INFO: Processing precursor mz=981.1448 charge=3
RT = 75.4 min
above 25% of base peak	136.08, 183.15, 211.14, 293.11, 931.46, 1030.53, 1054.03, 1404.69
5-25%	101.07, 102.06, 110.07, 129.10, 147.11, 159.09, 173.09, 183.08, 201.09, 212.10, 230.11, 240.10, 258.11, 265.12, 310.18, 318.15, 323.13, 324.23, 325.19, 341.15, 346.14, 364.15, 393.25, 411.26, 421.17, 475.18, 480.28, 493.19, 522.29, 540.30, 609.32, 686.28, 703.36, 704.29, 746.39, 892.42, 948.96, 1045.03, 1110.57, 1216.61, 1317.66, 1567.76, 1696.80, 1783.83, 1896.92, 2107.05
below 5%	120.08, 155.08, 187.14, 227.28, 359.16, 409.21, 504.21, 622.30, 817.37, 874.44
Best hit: EAYEQTLPLLSEYSTWVGQHEGLYK
Confidence in the match: confident
Chemical formula: C135H197N31O43; Precursor error: -1.9 ppm; Residues the ladder does not order: E1-A2, Q5-T6, P8-L9, G22-L23
Matched peaks: 147.11 (y1), 310.18 (y2), 480.28 (y4), 609.32 (y5), 746.39 (y6), 874.44 (y7), 931.46 (y8), 1030.53 (y9), 1216.61 (y10), 1317.66 (y11), 1404.69 (y12), 1567.76 (y13), 1696.80 (y14), 1783.83 (y15), 892.42 (y15 2+), 1896.92 (y16), 948.96 (y16 2+), 2107.05 (y18), 1054.03 (y18 2+), 1110.57 (y19 2+), 201.09 (b2), 364.15 (b3), 493.19 (b4), 129.10 (y1-H2O), 1045.03 (y18-H2O 2+), 183.08 (b2-H2O), 346.14 (b3-H2O), 475.18 (b4-H2O), 704.29 (b6-H2O), 817.37 (b7-H2O), 102.06 (a1), 173.09 (a2), 183.15 (int LP-CO), 211.14 (int LP), 212.10 (int QT-H2O), 230.11 (int QT), 240.10 (int EQ-H2O), 258.11 (int EQ), 265.12 (int YE-CO), 293.11 (int YE), 324.23 (int LPL), 341.15 (int EQT-H2O), 359.16 (int EQT), 411.26 (int PLLS), 421.17 (int YEQ), 540.30 (int PLLSE), 703.36 (int PLLSEY), 101.07 (immonium Q), 110.07 (immonium H), 136.08 (immonium Y), 159.09 (immonium W)

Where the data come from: Proteolysis: trypsin. Fragmentation was done with HCD.